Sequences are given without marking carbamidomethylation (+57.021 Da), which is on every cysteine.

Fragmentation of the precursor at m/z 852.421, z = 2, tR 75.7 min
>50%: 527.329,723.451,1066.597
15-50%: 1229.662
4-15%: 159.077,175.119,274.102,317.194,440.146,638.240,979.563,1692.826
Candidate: SADSNYSQQPVPLAAR
Confidence in the match: 99%
Mods: none
Monoisotopic mass: 1702.8275 Da
Intensity explained: 95%
Cleavages seen: 9 of 15
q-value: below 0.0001
Residues whose order the peaks leave open: S1-A2, S4-N5, P10-V11, P12-L13
Fragment ions: 723.451 (y7); 527.329 (y5); 1066.597 (y10); 1229.662 (y11); 979.563 (y9); 175.119 (y1); 317.194 (y3); 274.102 (b3); 638.240 (b6); 159.077 (b2)

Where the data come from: Species of origin: Pseudomonas aeruginosa PAO1. Conditions of this sample: material: cells; medium: M9 minimal medium; time: 16 h (mid-log phase). Protein cleavage by trypsin. Spectra from Q Exactive.